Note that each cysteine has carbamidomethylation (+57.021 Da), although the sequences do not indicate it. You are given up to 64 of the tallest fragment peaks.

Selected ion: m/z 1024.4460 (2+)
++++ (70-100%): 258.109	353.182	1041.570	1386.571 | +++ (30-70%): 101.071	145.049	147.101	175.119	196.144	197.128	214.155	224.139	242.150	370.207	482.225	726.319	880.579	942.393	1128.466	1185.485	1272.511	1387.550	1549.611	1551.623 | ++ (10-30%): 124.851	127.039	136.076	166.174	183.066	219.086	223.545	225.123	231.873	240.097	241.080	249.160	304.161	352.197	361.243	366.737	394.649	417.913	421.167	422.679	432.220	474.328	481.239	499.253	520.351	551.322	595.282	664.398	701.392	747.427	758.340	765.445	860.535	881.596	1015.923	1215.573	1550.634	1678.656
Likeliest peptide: QLQEYNSGWSEMYQER
Est. probability: 0.99
Other candidates: none
Formula: C88H126N24O31S
Calculated mass: 2046.8742 Da
Matched intensity: 59%
Bond coverage: 13 of 15
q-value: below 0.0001
Observed mass: 2046.877 Da
Order taken from the database: Q1-L2, S10-E11
Interpreted peaks: 353.182 b3-NH3 | 1386.571 y11 | 258.109 int(QE) | 175.119 y1 | 214.155 a2 | 101.071 a1 | 1272.511 y10 | 1185.485 y9 | 942.393 y7 | 224.139 b2-H2O | 482.225 b4-NH3 | 1549.611 y12 | 242.150 b2 | 1128.466 y8 | 726.319 y5 | 370.207 b3 | 595.282 y4 | 136.076 Y immonium | 481.239 b4-H2O | 432.220 y3 | 304.161 y2 | 1015.923 p-NH3++ | 1678.656 y13 | 225.123 b2-NH3 | 499.253 b4 | 352.197 b3-H2O | 421.167 int(QEY) | 758.340 b6-H2O | 240.097 int(QE-H2O)

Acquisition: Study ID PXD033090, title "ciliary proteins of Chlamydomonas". Species sampled: Chlamydomonas reinhardtii. The sample: strain: 21gr (CC-1690, mt+); genotype: wild type; material: cilia. Proteins were subjected to digestion with trypsin. Measured on Q Exactive HF (HCD).